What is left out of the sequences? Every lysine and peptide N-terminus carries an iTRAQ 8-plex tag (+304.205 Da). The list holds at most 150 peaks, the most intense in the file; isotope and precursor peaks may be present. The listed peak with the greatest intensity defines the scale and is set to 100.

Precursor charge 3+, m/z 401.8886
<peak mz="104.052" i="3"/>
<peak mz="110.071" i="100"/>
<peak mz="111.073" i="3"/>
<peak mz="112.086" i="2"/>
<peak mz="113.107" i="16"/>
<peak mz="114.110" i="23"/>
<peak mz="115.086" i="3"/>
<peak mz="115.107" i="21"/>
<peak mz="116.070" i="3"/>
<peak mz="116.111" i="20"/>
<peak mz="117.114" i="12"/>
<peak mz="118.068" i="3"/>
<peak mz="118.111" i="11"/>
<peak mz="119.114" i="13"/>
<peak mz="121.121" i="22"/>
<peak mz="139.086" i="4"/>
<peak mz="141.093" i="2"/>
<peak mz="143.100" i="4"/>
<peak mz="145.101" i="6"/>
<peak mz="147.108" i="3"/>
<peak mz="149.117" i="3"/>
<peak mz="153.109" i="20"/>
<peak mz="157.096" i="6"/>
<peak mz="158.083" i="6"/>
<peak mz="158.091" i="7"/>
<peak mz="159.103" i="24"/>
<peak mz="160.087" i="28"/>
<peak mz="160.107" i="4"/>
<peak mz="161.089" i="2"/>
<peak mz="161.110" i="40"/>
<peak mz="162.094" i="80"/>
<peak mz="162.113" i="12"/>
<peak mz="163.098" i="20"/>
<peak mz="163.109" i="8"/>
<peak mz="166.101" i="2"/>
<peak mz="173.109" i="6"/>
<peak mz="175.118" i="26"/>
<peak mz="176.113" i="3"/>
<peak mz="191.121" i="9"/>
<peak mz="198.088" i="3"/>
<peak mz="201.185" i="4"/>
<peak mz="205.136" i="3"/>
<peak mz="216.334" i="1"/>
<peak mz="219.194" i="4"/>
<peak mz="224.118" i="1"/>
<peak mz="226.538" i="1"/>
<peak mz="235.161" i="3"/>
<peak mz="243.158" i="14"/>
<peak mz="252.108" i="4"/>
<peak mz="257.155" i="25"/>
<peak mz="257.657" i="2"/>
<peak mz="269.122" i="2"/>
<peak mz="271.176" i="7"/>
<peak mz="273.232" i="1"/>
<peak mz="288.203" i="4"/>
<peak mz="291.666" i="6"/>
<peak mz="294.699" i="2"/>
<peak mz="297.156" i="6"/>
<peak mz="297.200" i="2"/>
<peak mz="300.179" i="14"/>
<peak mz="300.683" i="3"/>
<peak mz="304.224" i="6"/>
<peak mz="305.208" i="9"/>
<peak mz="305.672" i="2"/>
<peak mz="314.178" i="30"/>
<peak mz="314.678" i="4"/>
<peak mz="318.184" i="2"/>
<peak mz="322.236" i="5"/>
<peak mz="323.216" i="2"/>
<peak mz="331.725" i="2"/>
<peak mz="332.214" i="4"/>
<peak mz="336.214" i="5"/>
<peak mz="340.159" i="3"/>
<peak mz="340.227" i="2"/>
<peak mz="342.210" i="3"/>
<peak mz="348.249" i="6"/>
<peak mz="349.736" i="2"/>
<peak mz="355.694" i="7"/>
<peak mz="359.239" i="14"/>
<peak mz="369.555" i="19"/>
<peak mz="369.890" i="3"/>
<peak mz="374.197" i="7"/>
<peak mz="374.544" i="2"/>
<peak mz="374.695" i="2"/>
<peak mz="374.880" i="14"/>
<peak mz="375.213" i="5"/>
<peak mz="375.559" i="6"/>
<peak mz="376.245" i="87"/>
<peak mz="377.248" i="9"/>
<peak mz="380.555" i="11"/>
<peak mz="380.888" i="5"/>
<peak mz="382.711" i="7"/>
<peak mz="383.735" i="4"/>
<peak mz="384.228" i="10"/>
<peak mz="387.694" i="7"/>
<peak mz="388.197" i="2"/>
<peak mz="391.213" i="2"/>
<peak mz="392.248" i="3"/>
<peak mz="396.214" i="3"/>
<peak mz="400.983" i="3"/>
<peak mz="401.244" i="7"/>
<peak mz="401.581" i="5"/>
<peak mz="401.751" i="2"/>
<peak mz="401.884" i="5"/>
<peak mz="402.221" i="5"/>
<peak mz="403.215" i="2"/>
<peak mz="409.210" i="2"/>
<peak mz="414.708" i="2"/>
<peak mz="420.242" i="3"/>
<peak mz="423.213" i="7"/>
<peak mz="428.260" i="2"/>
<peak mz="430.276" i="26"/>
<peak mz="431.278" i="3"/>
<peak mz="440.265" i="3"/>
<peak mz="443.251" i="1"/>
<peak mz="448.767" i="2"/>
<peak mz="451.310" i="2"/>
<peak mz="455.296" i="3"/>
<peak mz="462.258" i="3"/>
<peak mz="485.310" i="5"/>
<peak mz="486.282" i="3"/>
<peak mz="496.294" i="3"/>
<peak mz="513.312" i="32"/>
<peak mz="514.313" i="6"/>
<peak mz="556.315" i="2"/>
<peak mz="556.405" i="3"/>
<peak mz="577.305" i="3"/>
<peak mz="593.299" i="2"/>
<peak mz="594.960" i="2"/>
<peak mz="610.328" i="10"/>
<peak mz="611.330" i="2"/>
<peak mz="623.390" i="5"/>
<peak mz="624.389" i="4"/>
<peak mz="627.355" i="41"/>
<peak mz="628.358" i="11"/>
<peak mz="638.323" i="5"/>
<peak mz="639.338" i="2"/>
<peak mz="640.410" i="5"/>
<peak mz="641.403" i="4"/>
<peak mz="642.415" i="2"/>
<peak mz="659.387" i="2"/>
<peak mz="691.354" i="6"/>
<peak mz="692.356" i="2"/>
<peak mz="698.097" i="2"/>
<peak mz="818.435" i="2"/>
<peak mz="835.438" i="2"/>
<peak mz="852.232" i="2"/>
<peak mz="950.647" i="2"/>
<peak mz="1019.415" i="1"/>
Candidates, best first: {"AHNM(+15.99)AALR": "confident"}
Modified residues: oxidation on M4 | Chemical formula: C43[13C]7H86N17[15N]O14S | Theoretical neutral mass: 1202.6497 Da | Mass error: -4.7 ppm | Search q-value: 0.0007 | From protein: Uncharacterized protein (PTTT1_LOCUS2780, A0A8J9WZL0) | Residues: 214-221 | Taxon: Phaeodactylum tricornutum | Stretches of unproven order: none
Fragment matches:
104.052 imm M
110.071 imm H
111.073 imm H iso1
112.086 imm R-NH3
113.107 tag reporter
114.110 tag reporter
115.107 tag reporter
116.111 tag reporter
117.114 tag reporter
118.111 tag reporter
119.114 tag reporter
121.121 tag reporter
158.091 y1-NH3+
175.118 y1+
252.108 int(HN)
257.155 b2++
257.657 b2++ iso1
271.176 y2-NH3+
288.203 y2+
314.178 b3++
314.678 b3++ iso1
342.210 y3-NH3+
348.249 a1+
359.239 y3+
376.245 b1+
377.248 b1+ iso1
380.555 parent-CH4SO+++
380.888 parent-CH4SO+++ iso1
382.711 y7-CH4SO++
387.694 b4++
388.197 b4++ iso1
396.214 parent-NH3+++
414.708 y7++
423.213 b5++
430.276 y4+
431.278 y4+ iso1
485.310 a2+
513.312 b2+
514.313 b2+ iso1
577.305 y5+
610.328 b3-NH3+
611.330 b3-NH3+ iso1
627.355 b3+
628.358 b3+ iso1
691.354 y6+
692.356 y6+ iso1

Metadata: Species: Phaeodactylum tricornutum. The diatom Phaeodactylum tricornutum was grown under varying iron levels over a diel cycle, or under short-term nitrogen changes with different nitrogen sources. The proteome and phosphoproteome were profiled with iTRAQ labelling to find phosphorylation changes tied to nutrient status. Sample conditions: material: cells. Proteins were digested with trypsin. Instrument of acquisition: LTQ Orbitrap Velos.